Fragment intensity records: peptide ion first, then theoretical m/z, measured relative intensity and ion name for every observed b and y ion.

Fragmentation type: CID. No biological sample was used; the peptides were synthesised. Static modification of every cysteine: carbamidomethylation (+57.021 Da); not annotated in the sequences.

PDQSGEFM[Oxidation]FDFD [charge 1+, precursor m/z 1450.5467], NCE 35
543.209 ... 20 y4,
614.242 ... 110 b6,
690.244 ... 20 y5,
761.310 ... 230 b7,
837.312 ... 110 y6,
908.345 ... 150 b8,
966.355 ... 20 y7,
1023.376 ... 100 y8,
1055.414 ... 200 b9,
1110.408 ... 120 y9,
1170.441 ... 1000 b10,
1238.467 ... 140 y10,
1317.509 ... 570 b11

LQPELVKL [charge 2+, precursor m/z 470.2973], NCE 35
242.150 ... 400 b2,
260.197 ... 40 y2,
339.203 ... 20 b3,
349.726 ... 50 y6++,
404.750 ... 50 b7++,
413.755 ... 30 y7++,
680.398 ... 70 b6,
698.445 ... 1000 y6,
808.493 ... 20 b7

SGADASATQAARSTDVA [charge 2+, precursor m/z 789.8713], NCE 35
304.150 ... 10 y3,
331.125 ... 20 b4,
402.162 ... 20 b5,
489.194 ... 10 b6,
492.230 ... 10 y5,
544.260 ... 30 b12++,
560.231 ... 20 b7,
587.776 ... 10 b13++,
624.813 ... 10 y13++,
638.300 ... 30 b14++,
648.331 ... 90 y6,
661.279 ... 20 b8,
682.326 ... 20 y14++,
695.813 ... 1000 b15++,
719.368 ... 90 y7,
745.348 ... 550 b16++,
746.355 ... 310 y16++,
860.374 ... 30 b10,
918.464 ... 30 y9,
931.412 ... 60 b11,
1019.512 ... 50 y10,
1087.513 ... 100 b12,
1090.549 ... 30 y11,
1174.545 ... 20 b13,
1177.581 ... 30 y12,
1275.592 ... 40 b14,
1390.619 ... 30 b15

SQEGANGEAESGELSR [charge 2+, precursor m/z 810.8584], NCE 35
262.151 ... 130 y2,
345.140 ... 120 b3,
375.235 ... 250 y3,
402.162 ... 30 b4,
473.199 ... 140 b5,
504.278 ... 120 y4,
561.299 ... 400 y5,
587.242 ... 140 b6,
610.281 ... 30 y12++,
644.263 ... 40 b7,
648.331 ... 910 y6,
703.313 ... 590 y14++,
767.342 ... 40 y15++,
773.306 ... 170 b8,
777.374 ... 550 y7,
844.343 ... 90 b9,
848.411 ... 1000 y8,
973.386 ... 210 b10,
977.453 ... 200 y9,
1034.475 ... 810 y10,
1060.418 ... 70 b11,
1117.439 ... 30 b12,
1148.518 ... 670 y11,
1219.555 ... 140 y12,
1246.482 ... 130 b13,
1276.576 ... 480 y13,
1359.566 ... 90 b14,
1405.619 ... 280 y14,
1446.598 ... 60 b15

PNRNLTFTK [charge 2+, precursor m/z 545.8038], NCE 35
212.103 ... 111 b2,
248.160 ... 389 y2,
248.642 ... 111 y4++,
298.169 ... 56 b5++,
348.693 ... 56 b6++,
368.204 ... 139 b3,
395.229 ... 389 y3,
422.227 ... 194 b7++,
440.256 ... 139 y7++,
472.751 ... 167 b8++,
482.247 ... 250 b4,
496.277 ... 250 y4,
497.277 ... 222 y8++,
595.331 ... 333 b5,
609.361 ... 56 y5,
696.379 ... 472 b6,
723.404 ... 111 y6,
843.447 ... 1000 b7,
879.505 ... 83 y7,
944.495 ... 639 b8,
993.548 ... 56 y8

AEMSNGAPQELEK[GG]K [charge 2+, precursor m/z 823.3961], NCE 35
332.127 ... 20 b3,
389.251 ... 120 y2,
419.159 ... 20 b4,
493.269 ... 30 y7++,
518.293 ... 80 y3,
528.788 ... 10 y8++,
533.202 ... 30 b5,
557.299 ... 20 y9++,
590.224 ... 30 b6,
614.320 ... 40 y10++,
631.377 ... 100 y4,
657.836 ... 90 y11++,
661.261 ... 80 b7,
723.356 ... 230 y12++,
750.343 ... 20 b13++,
758.314 ... 20 b8,
760.420 ... 90 y5,
787.878 ... 50 y13++,
886.372 ... 20 b9,
888.479 ... 20 y6,
985.531 ... 1000 y7,
1015.415 ... 40 b10,
1056.568 ... 90 y8,
1113.590 ... 190 y9,
1128.499 ... 30 b11,
1227.633 ... 80 y10,
1257.542 ... 40 b12,
1314.665 ... 30 y11,
1445.705 ... 10 y12,
1499.679 ... 60 b13

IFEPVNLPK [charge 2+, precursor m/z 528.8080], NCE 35
244.166 ... 80 y2,
261.160 ... 550 b2,
334.211 ... 10 y6++,
357.250 ... 30 y3,
390.202 ... 420 b3,
398.732 ... 50 y7++,
471.293 ... 50 y4,
472.266 ... 80 y8++,
487.255 ... 20 b4,
570.361 ... 20 y5,
586.324 ... 10 b5,
667.414 ... 940 y6,
700.366 ... 20 b6,
796.456 ... 1000 y7,
813.451 ... 60 b7,
910.503 ... 40 b8,
943.525 ... 80 y8